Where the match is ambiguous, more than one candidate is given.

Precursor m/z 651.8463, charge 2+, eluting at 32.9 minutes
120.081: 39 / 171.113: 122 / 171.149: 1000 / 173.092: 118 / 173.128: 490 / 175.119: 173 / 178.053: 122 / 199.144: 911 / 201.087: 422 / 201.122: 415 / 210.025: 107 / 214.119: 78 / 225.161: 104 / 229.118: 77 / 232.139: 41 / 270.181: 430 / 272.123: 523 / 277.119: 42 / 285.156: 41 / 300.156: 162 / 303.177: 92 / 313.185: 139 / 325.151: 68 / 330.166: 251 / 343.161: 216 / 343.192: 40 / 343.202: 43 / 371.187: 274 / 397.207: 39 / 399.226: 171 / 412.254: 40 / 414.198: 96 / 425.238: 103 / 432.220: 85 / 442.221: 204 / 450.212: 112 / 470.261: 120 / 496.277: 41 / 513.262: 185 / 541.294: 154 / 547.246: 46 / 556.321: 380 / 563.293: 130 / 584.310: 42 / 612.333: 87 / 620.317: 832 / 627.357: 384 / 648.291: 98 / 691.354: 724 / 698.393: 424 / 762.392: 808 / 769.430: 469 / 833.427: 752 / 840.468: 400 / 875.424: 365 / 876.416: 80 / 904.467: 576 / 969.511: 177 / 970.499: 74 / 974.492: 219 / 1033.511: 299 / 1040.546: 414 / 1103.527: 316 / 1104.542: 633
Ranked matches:
1) VVAEAAAAGLM(ox)QR (confidence 99%)
Elemental formula: C54H95N17O18S
Precursor mass error: +1.4 ppm
Matched intensity: 75%
Backbone bonds with an ion: 11 of 12
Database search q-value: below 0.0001
Source protein: Small ribosomal subunit protein uS2 (rpsB, A0A9R0NTT9)
Observed mass: 1301.678 Da
Order not fixed by the main ion series: none
Matched peaks: int VA (171.113); a(2) (171.149); int AE-CO (173.092); y(1) (175.119); b(2) (199.144); int AE (201.087); int AAA (214.119); b(3) (270.181); int AEA (272.123); int AAAA (285.156); int VAE (300.156); y(2) (303.177); int AAGL (313.185); int AEAA (343.161); b(4) (399.226); y(3) (450.212); b(5) (470.261); b(6) (541.294); y(5)-CH4SO (556.321); y(4) (563.293); b(7) (612.333); y(5) (620.317); y(6)-CH4SO (627.357); y(6) (691.354); y(7)-CH4SO (698.393); y(7) (762.392); y(8)-CH4SO (769.430); y(8) (833.427); y(9)-CH4SO (840.468); y(9) (904.467); y(10)-CH4SO (969.511); y(10) (1033.511); y(11)-CH4SO (1040.546); y(11) (1104.542)
Probable second peptide in the scan: TVEVLNTDAEGR (2+, m/z 652.33): b(2) (201.122); y(2) (232.139); b(3) (330.166); y(4) (432.220); y(5) (547.246); y(6) (648.291); y(8) (875.424); y(9) (974.492); y(10) (1103.527)

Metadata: In terms of species, the sample is from Amycolatopsis mediterranei S699. Experimental condition: material: cells. Proteins were cut into peptides with trypsin. The mass spectrometer was Q Exactive.